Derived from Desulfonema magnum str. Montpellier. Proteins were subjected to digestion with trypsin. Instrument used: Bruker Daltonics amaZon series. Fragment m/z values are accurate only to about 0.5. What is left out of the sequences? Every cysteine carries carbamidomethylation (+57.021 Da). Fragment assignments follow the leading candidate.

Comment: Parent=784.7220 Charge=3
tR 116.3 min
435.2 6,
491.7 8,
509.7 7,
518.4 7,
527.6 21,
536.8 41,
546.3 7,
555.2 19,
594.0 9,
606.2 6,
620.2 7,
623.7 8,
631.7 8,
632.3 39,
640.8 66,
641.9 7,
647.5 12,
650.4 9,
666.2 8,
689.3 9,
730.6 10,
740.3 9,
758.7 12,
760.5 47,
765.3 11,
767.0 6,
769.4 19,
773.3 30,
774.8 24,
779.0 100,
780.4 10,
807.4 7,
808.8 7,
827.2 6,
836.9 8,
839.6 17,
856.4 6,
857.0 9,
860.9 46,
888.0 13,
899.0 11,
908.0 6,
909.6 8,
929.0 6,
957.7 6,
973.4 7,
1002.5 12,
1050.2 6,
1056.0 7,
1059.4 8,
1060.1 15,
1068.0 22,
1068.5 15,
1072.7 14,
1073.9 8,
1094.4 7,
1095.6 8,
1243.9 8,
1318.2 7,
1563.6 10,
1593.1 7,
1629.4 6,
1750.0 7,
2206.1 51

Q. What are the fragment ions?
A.
632.3 → y5+
1072.7 → y9+
536.8 → y9++
594.0 → y10++
1243.9 → y11+
491.7 → b9++
555.2 → b10++
640.8 → b12++
689.3 → b13++
740.3 → b14++
860.9 → b16++
1068.0 → b19++
2206.1 → b20+
856.4 → y7-H2O+
957.7 → y8-H2O+
546.3 → b10-H2O++
909.6 → b17-H2O++
1059.4 → b19-H2O++ or b19-NH3++
779.0 → parent-H2O+++

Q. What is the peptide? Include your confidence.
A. HVLVCEGDAQGNPTLEDWIAK
ID confidence: 99%

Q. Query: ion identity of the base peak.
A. At m/z 779.0: parent-H2O+++, corresponding to the whole peptide after loss of water.

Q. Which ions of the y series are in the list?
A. y5, y9, y10 and y11.